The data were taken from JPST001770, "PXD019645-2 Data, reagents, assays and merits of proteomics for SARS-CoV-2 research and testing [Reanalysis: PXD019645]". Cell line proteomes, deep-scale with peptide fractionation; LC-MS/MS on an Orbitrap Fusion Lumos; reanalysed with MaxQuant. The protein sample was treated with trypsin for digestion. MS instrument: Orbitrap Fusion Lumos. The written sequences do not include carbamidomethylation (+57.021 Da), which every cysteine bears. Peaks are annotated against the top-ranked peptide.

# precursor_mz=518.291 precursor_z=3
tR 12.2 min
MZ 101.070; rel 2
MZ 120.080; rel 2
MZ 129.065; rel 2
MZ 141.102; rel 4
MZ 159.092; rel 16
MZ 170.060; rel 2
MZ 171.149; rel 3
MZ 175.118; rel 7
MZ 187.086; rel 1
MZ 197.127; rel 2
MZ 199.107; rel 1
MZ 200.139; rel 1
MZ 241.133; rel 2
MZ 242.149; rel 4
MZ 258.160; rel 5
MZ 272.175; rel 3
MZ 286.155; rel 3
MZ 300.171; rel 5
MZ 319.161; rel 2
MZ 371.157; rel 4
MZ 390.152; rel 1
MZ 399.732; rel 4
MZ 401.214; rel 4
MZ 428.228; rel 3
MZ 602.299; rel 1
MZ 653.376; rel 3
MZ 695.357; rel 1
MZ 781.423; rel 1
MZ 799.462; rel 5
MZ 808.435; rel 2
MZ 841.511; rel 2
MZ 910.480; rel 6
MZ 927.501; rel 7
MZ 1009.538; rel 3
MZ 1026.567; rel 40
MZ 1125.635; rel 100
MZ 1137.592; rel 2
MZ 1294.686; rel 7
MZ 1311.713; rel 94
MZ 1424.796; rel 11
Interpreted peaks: 175.12 = y1 +R, 401.21 = y3 +PE, 399.73 = y6(2+) +QLR, 927.50 = y7 +E, 1026.57 = y8 +V, 1125.64 = y9 +V, 1311.71 = y10 +W, 1424.80 = y11 +L, 129.07 = b2 +GA, 242.15 = b3 +L, 428.23 = b4 +W, 653.38 = y5-17, 781.42 = y6-17, 910.48 = y7-17, 1009.54 = y8-17, 1294.69 = y10-17, 101.07 = a2, 258.16 = internal-WV-28, 272.18 = internal-LW-28, 286.16 = internal-WV, 300.17 = internal-LW, 159.09 = imm(W)
Candidate peptides:
1) GALWVVEQLRPER (almost certain)
Modified residues: none
Bond coverage: 8 of 12
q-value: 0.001